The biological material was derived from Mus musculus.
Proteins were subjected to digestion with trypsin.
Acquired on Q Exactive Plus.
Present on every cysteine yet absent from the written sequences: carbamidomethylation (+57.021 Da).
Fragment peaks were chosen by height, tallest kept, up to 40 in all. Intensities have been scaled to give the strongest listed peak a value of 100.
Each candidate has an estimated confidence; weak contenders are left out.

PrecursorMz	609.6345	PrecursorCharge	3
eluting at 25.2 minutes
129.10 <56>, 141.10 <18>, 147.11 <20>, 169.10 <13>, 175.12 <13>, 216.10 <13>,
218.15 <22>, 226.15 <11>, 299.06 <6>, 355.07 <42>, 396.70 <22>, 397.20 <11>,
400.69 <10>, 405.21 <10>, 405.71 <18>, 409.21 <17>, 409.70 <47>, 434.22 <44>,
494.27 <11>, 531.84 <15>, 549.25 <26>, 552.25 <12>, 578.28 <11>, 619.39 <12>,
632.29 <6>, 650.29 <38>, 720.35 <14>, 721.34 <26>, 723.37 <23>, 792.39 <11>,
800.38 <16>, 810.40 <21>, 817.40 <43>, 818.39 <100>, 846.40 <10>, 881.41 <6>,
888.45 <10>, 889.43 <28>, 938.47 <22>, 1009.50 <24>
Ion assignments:
129.10: y1-18
141.10: int. AP-28
147.11: y1
169.10: int. AP
216.10: int. SQ
218.15: y2
226.15: b2
396.70: b8-18^2
397.20: b8-17^2
400.69: y8-18^2
405.71: b8^2
409.70: y8^2
434.22: y4
549.25: y5
632.29: y6-18
650.29: y6
721.34: y7
723.37: b7
792.39: b8-18
800.38: y8-18
810.40: b8
818.39: y8
889.43: y9
938.47: b9
1009.50: b10
Peptide matches:
1) KPPTANNSQAPATN[+0.9840]SEAK [99%]
PTMs: deamidation on N14 | Calculated mass: 1825.8806 Da | Share of listed intensity explained: 74% | Bonds covered: 11 of 17 | Order taken from the database: K1-P2, P3-N7, S15-E16